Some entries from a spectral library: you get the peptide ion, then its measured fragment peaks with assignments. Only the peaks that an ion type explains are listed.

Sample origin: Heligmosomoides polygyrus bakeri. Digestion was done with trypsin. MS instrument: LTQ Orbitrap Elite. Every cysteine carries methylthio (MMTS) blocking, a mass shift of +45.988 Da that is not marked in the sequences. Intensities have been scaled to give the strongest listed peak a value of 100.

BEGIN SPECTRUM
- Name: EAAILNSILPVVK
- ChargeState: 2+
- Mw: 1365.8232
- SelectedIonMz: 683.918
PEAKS
pico 129.101 intens. 11 (y1-H2O);
pico 147.110 intens. 14 (y1);
pico 173.095 intens. 16 (a2);
pico 197.128 intens. 5 (int(PV));
pico 211.142 intens. 4 (int(LP));
pico 246.181 intens. 13 (y2);
pico 254.115 intens. 18 (b3-H2O);
pico 272.124 intens. 90 (b3);
pico 315.167 intens. 9 (int(LNS));
pico 367.197 intens. 22 (b4-H2O);
pico 385.209 intens. 37 (b4);
pico 442.303 intens. 85 (y4);
pico 470.299 intens. 4 (a5);
pico 480.285 intens. 5 (b5-H2O);
pico 498.290 intens. 7 (b5);
pico 555.387 intens. 22 (y5);
pico 668.473 intens. 13 (y6);
pico 755.503 intens. 35 (y7);
pico 869.546 intens. 95 (y8);
pico 965.599 intens. 13 (y9-NH3);
pico 982.630 intens. 100 (y9);
pico 1095.717 intens. 20 (y10);
pico 1166.749 intens. 11 (y11)
END SPECTRUM
ID confidence: secure

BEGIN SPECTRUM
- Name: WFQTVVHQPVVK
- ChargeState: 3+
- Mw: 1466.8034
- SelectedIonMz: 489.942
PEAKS
pico 110.071 intens. 24 (immonium H);
pico 120.080 intens. 34 (immonium F);
pico 147.112 intens. 37 (y1);
pico 159.091 intens. 100 (immonium W);
pico 197.128 intens. 5 (int(PV));
pico 201.122 intens. 6 (int(TV));
pico 246.180 intens. 24 (y2);
pico 266.126 intens. 8 (int(HQ));
pico 276.135 intens. 20 (int(FQ));
pico 296.197 intens. 4 (int(PVV));
pico 306.160 intens. 35 (a2);
pico 334.155 intens. 9 (b2);
pico 354.214 intens. 22 (y6++);
pico 359.172 intens. 6 (int(FQT-H2O));
pico 365.194 intens. 5 (int(VHQ));
pico 377.185 intens. 8 (int(FQT));
pico 403.749 intens. 14 (y7++);
pico 441.219 intens. 6 (b7-NH3++);
pico 442.303 intens. 40 (y4);
pico 453.283 intens. 7 (y8++);
pico 484.268 intens. 80 (precursor-NH3+++);
pico 503.806 intens. 27 (y9++);
pico 505.245 intens. 17 (b8-NH3++);
pico 546.240 intens. 7 (b4-NH3);
pico 553.336 intens. 11 (y5-NH3);
pico 559.326 intens. 48 (y10-NH3++);
pico 567.837 intens. 17 (y10++);
pico 570.361 intens. 11 (y5);
pico 603.311 intens. 8 (b10-NH3++);
pico 632.365 intens. 7 (y11-H2O++);
pico 641.371 intens. 47 (y11++);
pico 707.422 intens. 29 (y6);
pico 744.375 intens. 4 (b6-NH3);
pico 806.490 intens. 22 (y7);
pico 905.559 intens. 11 (y8);
pico 1006.607 intens. 20 (y9)
END SPECTRUM
ID confidence: secure

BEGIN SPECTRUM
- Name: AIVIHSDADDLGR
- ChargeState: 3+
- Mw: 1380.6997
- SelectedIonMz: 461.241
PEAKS
pico 110.071 intens. 18 (immonium H);
pico 157.133 intens. 74 (a2);
pico 175.119 intens. 2 (y1);
pico 213.160 intens. 5 (int(IV));
pico 215.116 intens. 2 (y2-NH3);
pico 225.096 intens. 5 (int(HS));
pico 232.139 intens. 5 (y2);
pico 284.197 intens. 1 (b3);
pico 345.225 intens. 16 (y3);
pico 350.219 intens. 14 (int(VIH));
pico 437.251 intens. 2 (int(VIHS));
pico 484.216 intens. 23 (y9-H2O++);
pico 493.220 intens. 100 (y9++);
pico 540.758 intens. 6 (y10-H2O++);
pico 549.763 intens. 18 (y10++);
pico 575.279 intens. 4 (y5);
pico 590.293 intens. 6 (y11-H2O++);
pico 599.297 intens. 38 (y11++);
pico 646.316 intens. 7 (y6);
pico 655.840 intens. 5 (y12++);
pico 761.343 intens. 10 (y7);
pico 830.363 intens. 2 (y8-H2O);
pico 848.375 intens. 41 (y8);
pico 967.428 intens. 2 (y9-H2O);
pico 985.434 intens. 16 (y9);
pico 1098.509 intens. 1 (y10)
END SPECTRUM
ID confidence: secure